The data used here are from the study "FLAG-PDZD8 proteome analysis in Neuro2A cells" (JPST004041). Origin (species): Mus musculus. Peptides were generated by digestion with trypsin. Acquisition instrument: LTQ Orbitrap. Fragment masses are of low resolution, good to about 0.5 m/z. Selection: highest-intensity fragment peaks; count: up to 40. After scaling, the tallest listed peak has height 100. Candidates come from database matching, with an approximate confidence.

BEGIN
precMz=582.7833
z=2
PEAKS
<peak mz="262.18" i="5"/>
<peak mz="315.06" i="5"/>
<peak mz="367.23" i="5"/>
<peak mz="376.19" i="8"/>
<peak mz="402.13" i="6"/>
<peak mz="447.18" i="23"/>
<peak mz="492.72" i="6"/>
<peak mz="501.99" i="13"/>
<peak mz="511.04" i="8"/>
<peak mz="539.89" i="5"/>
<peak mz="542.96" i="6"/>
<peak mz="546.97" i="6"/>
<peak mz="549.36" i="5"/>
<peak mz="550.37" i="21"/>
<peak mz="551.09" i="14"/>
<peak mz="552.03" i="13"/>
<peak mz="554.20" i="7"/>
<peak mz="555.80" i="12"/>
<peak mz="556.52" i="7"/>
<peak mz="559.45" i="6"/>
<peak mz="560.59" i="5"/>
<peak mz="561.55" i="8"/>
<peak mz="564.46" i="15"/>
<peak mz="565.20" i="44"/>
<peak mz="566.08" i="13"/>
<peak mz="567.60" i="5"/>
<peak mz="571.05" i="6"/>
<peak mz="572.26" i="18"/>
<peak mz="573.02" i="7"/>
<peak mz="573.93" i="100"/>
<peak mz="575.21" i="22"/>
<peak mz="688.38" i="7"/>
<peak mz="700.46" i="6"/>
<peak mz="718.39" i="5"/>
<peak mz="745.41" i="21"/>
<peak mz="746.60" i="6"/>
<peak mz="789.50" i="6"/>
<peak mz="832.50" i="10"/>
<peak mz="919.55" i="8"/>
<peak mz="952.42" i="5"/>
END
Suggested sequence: SGTSSGLQANSR (99%)
Elemental formula: C44H77N17O20; Calculated monoisotopic mass: 1163.5531 Da; Mass error: -0.9 ppm; Bonds covered: 8 of 11; Protein match: Caprin-2 (Caprin2, Q05A80); Location: 831-842; Precursor neutral mass: 1163.552 Da; Residues whose order the peaks leave open: S1-T3, S11-R12
Fragment ions: y2 = 262.18, y3 = 376.19, y4 = 447.18, y5 = 575.21, y6 = 688.38, y7 = 745.41, y8 = 832.50, y9 = 919.55, b8 = 718.39, b9 = 789.50, y10-H2O 2+ = 501.99, b4-H2O = 315.06, b5-H2O = 402.13, b7-H2O = 572.26, b8-H2O = 700.46, precursor-H2O 2+ = 573.93, y7 13C = 746.60